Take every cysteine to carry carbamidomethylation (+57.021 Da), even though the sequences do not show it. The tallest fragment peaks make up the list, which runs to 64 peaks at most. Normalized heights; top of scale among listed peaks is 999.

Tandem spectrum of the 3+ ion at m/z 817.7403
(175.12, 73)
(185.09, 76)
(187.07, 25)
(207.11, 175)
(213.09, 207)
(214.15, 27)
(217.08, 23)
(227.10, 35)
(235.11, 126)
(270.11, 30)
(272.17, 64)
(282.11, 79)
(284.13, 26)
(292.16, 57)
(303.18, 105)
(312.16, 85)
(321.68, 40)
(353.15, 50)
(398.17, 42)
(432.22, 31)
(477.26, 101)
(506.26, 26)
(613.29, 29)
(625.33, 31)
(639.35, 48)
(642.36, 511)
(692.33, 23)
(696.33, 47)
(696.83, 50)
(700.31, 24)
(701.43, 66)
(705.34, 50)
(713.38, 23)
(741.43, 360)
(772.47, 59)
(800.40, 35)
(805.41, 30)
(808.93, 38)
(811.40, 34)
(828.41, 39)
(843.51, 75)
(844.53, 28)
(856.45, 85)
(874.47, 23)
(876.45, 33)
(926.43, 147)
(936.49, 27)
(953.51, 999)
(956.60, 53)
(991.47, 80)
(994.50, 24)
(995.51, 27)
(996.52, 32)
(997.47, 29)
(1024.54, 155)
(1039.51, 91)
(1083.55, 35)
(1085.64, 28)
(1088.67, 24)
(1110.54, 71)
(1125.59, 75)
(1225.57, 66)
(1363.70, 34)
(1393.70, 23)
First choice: SFYKLGDDIADTTAPDVPIEQR
Match probability: 0.99
Also possible: n/a
PTMs: none | Formula: C108H167N27O38 | Monoisotopic mass: 2450.1965 Da | Bonds covered: 17 of 21 | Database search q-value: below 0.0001 | Source protein: succinate dehydrogenase (sdhA, Q0RE27) | Protein's organism: Frankia alni | Measured neutral mass: 2450.199 Da
What each peak is: 175.12 [y1], 185.09 [int PD-CO], 187.07 [int AD], 207.11 [a2], 213.09 [int PD], 217.08 [int DT], 235.11 [b2], 284.13 [int APD], 292.16 [int YK], 303.18 [y2], 312.16 [int PDV], 321.68 [y5²⁺], 398.17 [b3], 432.22 [y3], 477.26 [y8²⁺], 613.29 [b11²⁺], 625.33 [y5-NH3], 639.35 [b5], 642.36 [y5], 741.43 [y6], 811.40 [b7], 856.45 [y7], 926.43 [b8], 953.51 [y8], 1024.54 [y9], 1039.51 [b9], 1110.54 [b10], 1125.59 [y10], 1225.57 [b11]
Likely interfering peptide: YAEDAELAAGVAVVTR, 2+, precursor 817.92. Ions: 701.43 [y7], 772.47 [y8], 843.51 [y9], 956.60 [y10]

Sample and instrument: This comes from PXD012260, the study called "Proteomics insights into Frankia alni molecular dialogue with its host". Species sampled: Frankia alni ACN14a. Sample conditions: strain: ACN14a. Protein digestion was performed with trypsin. The spectra were recorded on Q Exactive.